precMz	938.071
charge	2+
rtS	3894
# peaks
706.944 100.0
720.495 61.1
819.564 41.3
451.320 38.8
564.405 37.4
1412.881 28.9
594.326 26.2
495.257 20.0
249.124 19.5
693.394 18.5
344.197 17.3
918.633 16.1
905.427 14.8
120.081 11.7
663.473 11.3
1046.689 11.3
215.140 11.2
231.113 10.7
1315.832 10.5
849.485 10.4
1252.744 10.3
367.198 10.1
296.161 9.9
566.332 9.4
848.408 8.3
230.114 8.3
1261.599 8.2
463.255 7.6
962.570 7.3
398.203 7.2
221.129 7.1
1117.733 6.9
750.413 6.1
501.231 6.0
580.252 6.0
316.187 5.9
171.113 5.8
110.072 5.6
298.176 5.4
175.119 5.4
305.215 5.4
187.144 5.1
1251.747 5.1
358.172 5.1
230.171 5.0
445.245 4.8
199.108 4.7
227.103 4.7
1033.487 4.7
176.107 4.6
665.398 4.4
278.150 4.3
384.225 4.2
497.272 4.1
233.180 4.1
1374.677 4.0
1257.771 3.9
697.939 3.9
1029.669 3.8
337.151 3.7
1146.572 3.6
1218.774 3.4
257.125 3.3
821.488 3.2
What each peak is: y1 +K(tmtpro) 451.320; y2 +L 564.405; y3 +V 663.473; y4 +G 720.495; y5 +V 819.564; y6 +V 918.633; y7 +Q 1046.689; y8 +A 1117.733; y9 +T 1218.774; y10 +P 1315.832; y11 +P 1412.881; y11(2+) 706.944; b2 +FT 249.124; b4 +IT 463.255; y7-17 1029.669; y11-18(2+) 697.939; b2-18 231.113; b3-18 344.197; b4-18 445.245; a2 221.129; int(TP-28) 171.113; int(TI-28) 187.144; int(TP) 199.108; int(TI) 215.140; int(TPP-18) 278.150; int(TPP) 296.161; int(TIT-18) 298.176; int(TIT) 316.187; int(PPTA) 367.198; int(QVVG) 384.225; int(PTAQ) 398.203; int(PPTAQ) 495.257; int(PTAQV) 497.272; int(PPTAQV) 594.326; F immonium 120.081; cleaved tag 305.215
Likeliest peptide: FTITPPTAQVVGVLK(tmtpro)
Confidence in the match: 99%
Modifications: a TMTpro tag on K15; Matched intensity: 76%; Cleavages seen: 12 of 14; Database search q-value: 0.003; Neutral mass: 1874.127 Da

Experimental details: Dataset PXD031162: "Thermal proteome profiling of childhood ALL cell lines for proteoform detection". The analysed material came from Homo sapiens. The peptides result from digestion with trypsin. Peptides were fragmented with HCD and the spectra were recorded on Q Exactive HF.